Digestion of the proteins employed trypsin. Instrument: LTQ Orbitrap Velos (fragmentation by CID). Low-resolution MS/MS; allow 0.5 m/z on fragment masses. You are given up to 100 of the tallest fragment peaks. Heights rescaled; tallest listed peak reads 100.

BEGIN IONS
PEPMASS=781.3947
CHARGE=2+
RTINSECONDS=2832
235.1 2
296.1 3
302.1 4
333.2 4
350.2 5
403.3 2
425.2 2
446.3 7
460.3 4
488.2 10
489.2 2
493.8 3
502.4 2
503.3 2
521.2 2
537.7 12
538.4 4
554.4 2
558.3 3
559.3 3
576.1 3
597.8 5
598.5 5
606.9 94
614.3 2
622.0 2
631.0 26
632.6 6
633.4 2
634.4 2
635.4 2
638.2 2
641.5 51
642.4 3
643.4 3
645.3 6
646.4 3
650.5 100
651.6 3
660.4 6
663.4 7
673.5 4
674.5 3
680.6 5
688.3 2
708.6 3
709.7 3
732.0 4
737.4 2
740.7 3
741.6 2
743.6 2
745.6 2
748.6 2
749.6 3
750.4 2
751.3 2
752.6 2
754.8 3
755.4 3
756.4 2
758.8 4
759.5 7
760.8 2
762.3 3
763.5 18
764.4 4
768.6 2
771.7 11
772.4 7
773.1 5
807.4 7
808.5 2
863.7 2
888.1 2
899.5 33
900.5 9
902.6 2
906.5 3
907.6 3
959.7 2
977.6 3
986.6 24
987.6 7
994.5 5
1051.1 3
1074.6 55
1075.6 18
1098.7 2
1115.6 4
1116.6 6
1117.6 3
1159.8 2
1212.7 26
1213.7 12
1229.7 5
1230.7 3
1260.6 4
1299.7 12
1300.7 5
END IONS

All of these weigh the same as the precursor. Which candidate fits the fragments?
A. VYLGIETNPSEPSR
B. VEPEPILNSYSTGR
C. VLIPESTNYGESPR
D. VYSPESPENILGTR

Answer: D
A count of matched b and y ions gives 7 for A, 4 for B, 5 for C and 20 for D.

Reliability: almost certain
Annotation: 333.2 y3 | 446.3 y4 | 673.5 y6 | 899.5 y8 | 986.6 y9 | 1115.6 y10 | 1212.7 y11 | 606.9 y11²⁺ | 1299.7 y12 | 650.5 y12²⁺ | 350.2 b3 | 663.4 b6 | 1116.6 b10 | 1229.7 b11 | 641.5 y12-H2O²⁺ | 645.3 b6-H2O | 646.4 b6-H2O iso1 | 900.5 y8 iso1 | 987.6 y9 iso1 | 1117.6 b10 iso1 | 1213.7 y11 iso1 | 1230.7 b11 iso1 | 1300.7 y12 iso1